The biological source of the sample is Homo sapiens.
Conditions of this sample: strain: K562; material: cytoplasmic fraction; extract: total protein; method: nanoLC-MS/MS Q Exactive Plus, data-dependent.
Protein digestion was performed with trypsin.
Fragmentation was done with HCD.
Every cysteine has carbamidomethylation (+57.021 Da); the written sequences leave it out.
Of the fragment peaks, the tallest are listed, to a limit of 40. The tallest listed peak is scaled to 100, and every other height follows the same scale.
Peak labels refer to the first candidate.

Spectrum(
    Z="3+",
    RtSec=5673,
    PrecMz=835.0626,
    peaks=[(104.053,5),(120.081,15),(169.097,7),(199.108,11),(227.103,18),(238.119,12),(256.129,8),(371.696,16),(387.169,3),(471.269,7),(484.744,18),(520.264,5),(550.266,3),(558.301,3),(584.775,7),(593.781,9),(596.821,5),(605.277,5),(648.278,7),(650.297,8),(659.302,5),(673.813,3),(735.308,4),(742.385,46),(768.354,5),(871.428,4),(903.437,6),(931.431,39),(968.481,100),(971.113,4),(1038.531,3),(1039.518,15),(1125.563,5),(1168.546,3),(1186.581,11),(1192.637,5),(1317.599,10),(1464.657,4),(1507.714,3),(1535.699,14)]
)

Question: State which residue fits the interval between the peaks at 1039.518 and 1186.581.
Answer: The peaks are 147.063 apart, matching phenylalanine (F) with residue mass 147.068.

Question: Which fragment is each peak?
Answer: 471.269 is y5, 558.301 is y6, 742.385 is y8, 371.696 is y8^2, 871.428 is y9, 968.481 is y10, 484.744 is y10^2, 1039.518 is y11, 520.264 is y11^2, 1186.581 is y12, 648.278 is b6, 735.308 is b7, 931.431 is b9, 550.266 is b11^2, 593.781 is b12^2, 1317.599 is b13, 659.302 is b13^2, 1464.657 is b14, 1535.699 is b15, 768.354 is b15^2, 1168.546 is b12-18, 584.775 is b12-18^2, 650.297 is b13-18^2, 903.437 is a9, 1507.714 is a15, 169.097 is internal PA, 199.108 is internal PE-28, 227.103 is internal PE, 238.119 is internal PAS-18, 256.129 is internal PAS, 387.169 is internal PASM, 605.277 is internal PASMFA, 104.053 is immonium M, 120.081 is immonium F

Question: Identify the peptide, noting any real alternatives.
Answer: {"SRSAMDSPVPASMFAPEPSSPGAAR": "99%"}